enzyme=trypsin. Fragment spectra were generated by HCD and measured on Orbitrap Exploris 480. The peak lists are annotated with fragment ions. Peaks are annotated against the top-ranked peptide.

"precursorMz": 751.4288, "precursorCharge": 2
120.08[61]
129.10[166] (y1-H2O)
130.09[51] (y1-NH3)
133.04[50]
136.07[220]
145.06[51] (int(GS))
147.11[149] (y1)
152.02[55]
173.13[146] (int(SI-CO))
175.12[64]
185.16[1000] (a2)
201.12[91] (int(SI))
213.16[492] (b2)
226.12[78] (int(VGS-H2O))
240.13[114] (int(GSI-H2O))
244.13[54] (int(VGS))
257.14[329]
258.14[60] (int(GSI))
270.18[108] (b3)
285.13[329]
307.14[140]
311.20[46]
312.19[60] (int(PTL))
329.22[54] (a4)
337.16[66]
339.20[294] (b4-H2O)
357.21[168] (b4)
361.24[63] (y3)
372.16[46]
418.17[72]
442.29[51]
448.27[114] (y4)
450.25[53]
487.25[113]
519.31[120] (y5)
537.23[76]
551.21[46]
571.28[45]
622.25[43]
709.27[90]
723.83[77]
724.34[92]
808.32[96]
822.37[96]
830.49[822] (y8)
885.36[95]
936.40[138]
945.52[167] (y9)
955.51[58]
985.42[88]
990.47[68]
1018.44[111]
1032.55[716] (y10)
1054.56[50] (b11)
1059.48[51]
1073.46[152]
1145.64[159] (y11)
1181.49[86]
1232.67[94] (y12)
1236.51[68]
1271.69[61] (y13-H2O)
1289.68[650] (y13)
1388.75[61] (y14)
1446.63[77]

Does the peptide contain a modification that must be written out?
No modification to report.

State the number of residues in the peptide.
Length: 15 residues.

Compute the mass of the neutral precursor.
(m/z − 1.00728) × 2 = 1500.843 Da.

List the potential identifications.
IVGSISDPTLASTLK (prob. 0.99)

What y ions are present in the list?
y1, y3, y4, y5, y8, y9, y10, y11, y12, y13 and y14.

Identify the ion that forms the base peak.
You are looking at a2 at m/z 185.16, which corresponds to the first 2 residues (IV), charge 1+, minus CO.

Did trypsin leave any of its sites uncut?
No, none.